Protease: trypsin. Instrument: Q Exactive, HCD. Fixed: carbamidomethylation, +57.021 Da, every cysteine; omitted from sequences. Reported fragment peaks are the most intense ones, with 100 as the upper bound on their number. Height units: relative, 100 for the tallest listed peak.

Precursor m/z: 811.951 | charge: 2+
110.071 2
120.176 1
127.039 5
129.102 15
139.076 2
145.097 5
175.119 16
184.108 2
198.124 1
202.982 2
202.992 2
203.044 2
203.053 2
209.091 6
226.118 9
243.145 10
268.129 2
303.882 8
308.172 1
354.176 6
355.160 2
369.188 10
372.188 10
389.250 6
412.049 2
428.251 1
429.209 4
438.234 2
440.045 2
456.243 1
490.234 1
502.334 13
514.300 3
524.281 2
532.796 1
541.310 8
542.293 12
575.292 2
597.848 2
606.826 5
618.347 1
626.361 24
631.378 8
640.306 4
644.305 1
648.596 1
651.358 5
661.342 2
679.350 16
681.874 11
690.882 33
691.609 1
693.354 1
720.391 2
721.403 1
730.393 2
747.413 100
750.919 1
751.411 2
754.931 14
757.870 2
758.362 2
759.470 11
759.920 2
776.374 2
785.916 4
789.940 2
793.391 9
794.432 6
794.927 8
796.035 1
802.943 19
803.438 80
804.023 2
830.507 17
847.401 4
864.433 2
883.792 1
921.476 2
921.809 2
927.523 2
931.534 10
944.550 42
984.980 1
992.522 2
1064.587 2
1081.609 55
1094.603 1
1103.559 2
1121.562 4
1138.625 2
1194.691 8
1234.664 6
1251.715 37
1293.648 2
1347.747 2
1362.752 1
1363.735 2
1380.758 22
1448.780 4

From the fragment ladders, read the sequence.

Precursor m/z = 811.951, charge = 2+, neutral mass = 1621.887 Da.

y-ion series, C-terminus onward, starting at 19.018 (water plus a proton):
y1 175.119: +156.101 = R
y3 389.250: +214.131 = a gap that may be L/I + T (this step gives no order)
y4 502.334: +113.084 = L/I
y5 631.378: +129.044 = E
y6 759.470: +128.092 = K
y7 830.507: +71.037 = A
y8 944.550: +114.043 = N
y9 1081.609: +137.059 = H
y10 1194.691: +113.082 = L/I
y11 1251.715: +57.024 = G
y12 1380.758: +129.043 = E
Whole peptide (MH+) minus the last y ion: 242.14 = a gap that may be E + L/I, or K + N (this step gives no order)

Reading from the N-terminal end, the b series starts at a proton (1.007):
b2 243.145: +242.138 = a gap that may be E + L/I, or K + N (this step gives no order)
b3 372.188: +129.043 = E
b4 429.209: +57.021 = G
b5 542.293: +113.084 = L/I
b6 679.350: +137.057 = H
b7 793.391: +114.041 = N
b8 864.433: +71.042 = A
b9 992.522: +128.089 = K
b10 1121.562: +129.040 = E
b11 1234.664: +113.102 = L/I
b12 1347.747: +113.083 = L/I
b13 1448.780: +101.033 = T
Last b ion to MH+ minus water: 156.10 = R

Result: [242.138 Da]EGLHNAKELLTR, incomplete where a mass is shown. Read L as L or I.

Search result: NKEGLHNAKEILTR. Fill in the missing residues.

242.138 = NK (calculated 242.138)
The whole peptide comes to 1621.890 Da, against 1621.887 measured.

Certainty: very strong
Peak labels: 110.071 (immonium H) | 175.119 (y1) | 226.118 (b2-NH3) | 243.145 (b2) | 308.172 (internal GLH) | 354.176 (b3-H2O) | 355.160 (b3-NH3) | 372.188 (b3) | 389.250 (y3) | 428.251 (internal KEGL) | 429.209 (b4) | 502.334 (y4) | 514.300 (a5) | 524.281 (b5-H2O) | 532.796 (y9-NH3²⁺) | 541.310 (y9²⁺) | 542.293 (b5) | 597.848 (y10²⁺) | 626.361 (y11²⁺) | 631.378 (y5) | 651.358 (a6) | 661.342 (b6-H2O) | 679.350 (b6) | 681.874 (y12-H2O²⁺) | 690.882 (y12²⁺) | 754.931 (y13²⁺) | 759.470 (y6) | 776.374 (b7-NH3) | 793.391 (b7) | 802.943 (p-H2O²⁺) | 803.438 (p-NH3²⁺) | 830.507 (y7) | 847.401 (b8-NH3) | 864.433 (b8) | 927.523 (y8-NH3) | 944.550 (y8) | 992.522 (b9) | 1064.587 (y9-NH3) | 1081.609 (y9) | 1103.559 (b10-H2O) | 1121.562 (b10) | 1194.691 (y10) | 1234.664 (b11) | 1251.715 (y11) | 1347.747 (b12) | 1362.752 (y12-H2O) | 1363.735 (y12-NH3) | 1380.758 (y12) | 1448.780 (b13)